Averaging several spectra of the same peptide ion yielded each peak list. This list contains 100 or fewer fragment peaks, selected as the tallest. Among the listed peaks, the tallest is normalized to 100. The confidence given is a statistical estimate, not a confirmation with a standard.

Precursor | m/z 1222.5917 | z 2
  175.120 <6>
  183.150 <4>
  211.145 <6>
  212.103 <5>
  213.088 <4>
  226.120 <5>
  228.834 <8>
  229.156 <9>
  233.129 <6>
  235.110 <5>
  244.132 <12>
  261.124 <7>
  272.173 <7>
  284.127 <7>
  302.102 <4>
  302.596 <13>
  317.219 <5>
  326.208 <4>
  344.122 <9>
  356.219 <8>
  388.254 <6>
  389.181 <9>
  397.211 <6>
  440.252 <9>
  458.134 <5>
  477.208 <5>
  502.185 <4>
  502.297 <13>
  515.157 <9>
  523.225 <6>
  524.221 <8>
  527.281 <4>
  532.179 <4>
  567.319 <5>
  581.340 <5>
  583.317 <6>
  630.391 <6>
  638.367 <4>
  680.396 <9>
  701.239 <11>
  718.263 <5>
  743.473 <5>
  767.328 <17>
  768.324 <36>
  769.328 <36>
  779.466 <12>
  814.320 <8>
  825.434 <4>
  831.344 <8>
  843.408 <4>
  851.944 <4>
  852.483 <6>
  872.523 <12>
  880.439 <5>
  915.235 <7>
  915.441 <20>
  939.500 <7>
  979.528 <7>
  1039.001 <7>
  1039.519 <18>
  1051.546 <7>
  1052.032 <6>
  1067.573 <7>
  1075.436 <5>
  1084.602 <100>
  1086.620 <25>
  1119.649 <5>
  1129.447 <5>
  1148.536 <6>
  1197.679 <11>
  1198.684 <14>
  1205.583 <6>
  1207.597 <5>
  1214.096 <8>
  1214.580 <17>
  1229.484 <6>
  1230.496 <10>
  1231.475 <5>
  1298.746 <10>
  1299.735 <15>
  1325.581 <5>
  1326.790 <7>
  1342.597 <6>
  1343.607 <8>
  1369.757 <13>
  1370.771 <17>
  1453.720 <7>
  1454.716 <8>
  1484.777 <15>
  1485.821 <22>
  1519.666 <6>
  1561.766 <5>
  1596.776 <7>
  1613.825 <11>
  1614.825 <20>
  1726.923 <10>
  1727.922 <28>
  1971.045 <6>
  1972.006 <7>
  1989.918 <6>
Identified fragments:
- 317.219: y3
- 388.254: y4
- 502.297: y5
- 630.391: y6
- 743.473: y7
- 872.523: y8
- 1084.602: y10
- 1197.679: y11
- 1298.746: y12
- 1369.757: y13
- 1484.777: y14
- 1613.825: y15
- 1726.923: y16
- 344.122: b4
- 532.179: b6
- 718.263: b7
- 831.344: b8
- 1075.436: b10
- 1067.573: y10-NH3
- 1596.776: y15-NH3
- 458.134: b5-NH3
- 515.157: b6-NH3
- 701.239: b7-NH3
- 814.320: b8-NH3
- 1129.447: b11-NH3
- 1229.484: b12-H2O
- 1230.496: b12-NH3
- 1342.597: b13-H2O
- 1214.096: precursor-NH3 2+
- 1198.684: y11 isotope
- 1214.580: precursor-NH3 2+ isotope
- 1299.735: y12 isotope
- 1343.607: b13-H2O isotope
- 1370.771: y13 isotope
- 1614.825: y15 isotope
Top candidate: NGGDMGWLEDATIPDELKNAGLK, 99%
Mods: none | Chemical formula: C105H166N28O37S | Calculated mass: 2443.1689 Da | Bond coverage: 15 of 22 | Protein match: Periplasmic chaperone PpiD (ppiD, P0ADY1) | Residues: 311-333 | Organism: Escherichia coli

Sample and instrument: The sample is from Escherichia coli. The method of fragmentation was HCD.